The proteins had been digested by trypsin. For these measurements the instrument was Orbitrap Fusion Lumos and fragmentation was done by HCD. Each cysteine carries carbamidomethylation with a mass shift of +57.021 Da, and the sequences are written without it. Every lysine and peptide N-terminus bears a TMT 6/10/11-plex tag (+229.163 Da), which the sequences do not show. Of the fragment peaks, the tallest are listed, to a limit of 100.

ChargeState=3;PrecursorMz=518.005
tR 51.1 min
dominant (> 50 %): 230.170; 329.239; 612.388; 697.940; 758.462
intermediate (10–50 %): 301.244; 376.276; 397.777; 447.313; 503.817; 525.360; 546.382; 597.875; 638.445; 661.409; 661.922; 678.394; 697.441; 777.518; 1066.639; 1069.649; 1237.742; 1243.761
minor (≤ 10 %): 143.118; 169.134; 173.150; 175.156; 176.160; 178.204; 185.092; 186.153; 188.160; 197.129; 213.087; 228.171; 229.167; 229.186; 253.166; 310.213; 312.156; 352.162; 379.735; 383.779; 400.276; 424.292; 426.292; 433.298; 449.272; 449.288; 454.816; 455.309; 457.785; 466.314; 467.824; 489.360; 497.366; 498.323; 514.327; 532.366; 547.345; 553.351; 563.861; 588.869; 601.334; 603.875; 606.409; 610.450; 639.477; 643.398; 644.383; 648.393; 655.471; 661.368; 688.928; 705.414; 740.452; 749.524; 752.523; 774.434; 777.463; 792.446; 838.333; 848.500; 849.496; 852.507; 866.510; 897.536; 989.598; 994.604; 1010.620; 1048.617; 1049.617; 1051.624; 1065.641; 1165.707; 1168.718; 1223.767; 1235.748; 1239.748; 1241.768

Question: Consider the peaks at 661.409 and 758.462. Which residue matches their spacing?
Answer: Here the gap is 97.053, a match for proline (P) with its residue mass of 97.053.

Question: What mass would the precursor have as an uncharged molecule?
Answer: Mass (neutral) 1550.993 Da, computed as (m/z − 1.00728) × 3.

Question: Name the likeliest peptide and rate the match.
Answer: VPVIRPDVAK, probability 99%

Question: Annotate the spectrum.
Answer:
internal PV-CO: 169.134
internal PD-CO: 185.092
internal PV: 197.129
internal PD: 213.087
cleaved tag: 230.170
a1: 301.244
internal PVI: 310.213
internal PDV: 312.156
b1: 329.239
y1: 376.276
y5²⁺: 379.735
b5²⁺: 397.777
b2: 426.292
y2: 447.313
y6-NH3²⁺: 449.272
y6²⁺: 457.785
internal PVIR: 466.314
a3: 497.366
b7²⁺: 503.817
y7²⁺: 514.327
b3: 525.360
y3: 546.382
b8²⁺: 553.351
y8²⁺: 563.861
b9²⁺: 588.869
y9-NH3²⁺: 603.875
a4: 610.450
y9²⁺: 612.388
b4: 638.445
y4-H2O: 643.398
y4-NH3: 644.383
y4: 661.409
internal PVIRPD: 678.394
y5-H2O: 740.452
y5: 758.462
b5-NH3: 777.518
y6-NH3: 897.536
b7-NH3: 989.598
y7-NH3: 1010.620
y9: 1223.767
Probable second peptide in the scan: VAFTGSTQVGK, charge 3, m/z 518.31; its peaks: b2 400.276, y2 433.298, y3 532.366, b3 547.345, b4 648.393, b5 705.414, b6 792.446, y6 848.500